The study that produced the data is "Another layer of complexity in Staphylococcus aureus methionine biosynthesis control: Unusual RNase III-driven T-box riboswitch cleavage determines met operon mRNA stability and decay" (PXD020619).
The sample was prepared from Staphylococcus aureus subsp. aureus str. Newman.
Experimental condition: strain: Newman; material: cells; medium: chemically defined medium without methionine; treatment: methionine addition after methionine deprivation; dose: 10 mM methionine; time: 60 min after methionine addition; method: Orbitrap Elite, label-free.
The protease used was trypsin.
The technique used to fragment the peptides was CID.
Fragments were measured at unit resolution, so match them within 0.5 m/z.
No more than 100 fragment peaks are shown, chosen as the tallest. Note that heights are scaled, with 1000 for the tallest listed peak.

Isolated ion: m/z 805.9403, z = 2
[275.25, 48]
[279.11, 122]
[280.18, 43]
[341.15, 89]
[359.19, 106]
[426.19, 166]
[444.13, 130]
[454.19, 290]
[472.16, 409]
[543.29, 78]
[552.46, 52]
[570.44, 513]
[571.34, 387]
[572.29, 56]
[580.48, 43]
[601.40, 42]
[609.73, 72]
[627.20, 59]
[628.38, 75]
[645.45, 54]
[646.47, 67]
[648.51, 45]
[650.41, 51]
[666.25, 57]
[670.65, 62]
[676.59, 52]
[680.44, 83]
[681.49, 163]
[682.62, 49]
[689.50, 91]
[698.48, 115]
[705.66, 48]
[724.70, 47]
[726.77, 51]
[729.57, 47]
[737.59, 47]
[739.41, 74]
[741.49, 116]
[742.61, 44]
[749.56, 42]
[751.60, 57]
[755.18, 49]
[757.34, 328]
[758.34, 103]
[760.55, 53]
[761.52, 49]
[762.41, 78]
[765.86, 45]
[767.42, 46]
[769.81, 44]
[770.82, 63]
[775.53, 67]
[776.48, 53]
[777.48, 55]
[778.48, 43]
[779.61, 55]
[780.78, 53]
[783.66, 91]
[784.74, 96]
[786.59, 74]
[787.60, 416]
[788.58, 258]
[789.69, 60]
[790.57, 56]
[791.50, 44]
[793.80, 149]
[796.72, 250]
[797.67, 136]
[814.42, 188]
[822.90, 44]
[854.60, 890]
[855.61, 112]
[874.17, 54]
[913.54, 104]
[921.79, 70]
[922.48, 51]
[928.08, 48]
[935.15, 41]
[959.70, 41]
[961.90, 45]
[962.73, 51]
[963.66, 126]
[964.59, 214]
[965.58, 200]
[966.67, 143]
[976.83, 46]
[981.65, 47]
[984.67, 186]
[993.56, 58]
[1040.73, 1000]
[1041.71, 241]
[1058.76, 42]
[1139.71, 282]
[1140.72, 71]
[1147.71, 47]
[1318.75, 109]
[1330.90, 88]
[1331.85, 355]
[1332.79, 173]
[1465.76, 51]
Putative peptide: (pyro)-QC(cam)SIVWGVQPVVKK
Posterior probability: 0.99
Could also be: -
Modified residues: cyclisation to pyroglutamate on the N-terminus and carbamidomethylation on C2
Calculated monoisotopic mass: 1609.8650 Da
Mass error: +0.6 ppm
Bonds covered: 8 of 13
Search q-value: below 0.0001
Source protein: Pyruvate kinase (pyk, Q99TG5)
Location: 409-422
Measured neutral mass: 1609.866 Da
Order not fixed by the main ion series: Q1-S3, P10-V12
Labelled peaks: y9 = 1040.73, y8 = 854.60, y5 = 570.44, b4 = 472.16, b6 = 757.34, b4-18 = 454.19, y10 = 1139.71, y9 isotope = 1041.71, b7 = 814.42, y6-17 = 681.49, y13-18(2+) = 741.49, y6 = 698.48, y8 isotope = 855.61, b12-18 = 1318.75, b3 = 359.19, b8 = 913.54, b6 isotope = 758.34, b3-18 = 341.15, y6-18 = 680.44, a5 = 543.29, b6-18 = 739.41, y10 isotope = 1140.72, y7-18 = 779.61, y5-18 = 552.46, y6-17 isotope = 682.62, y2 = 275.25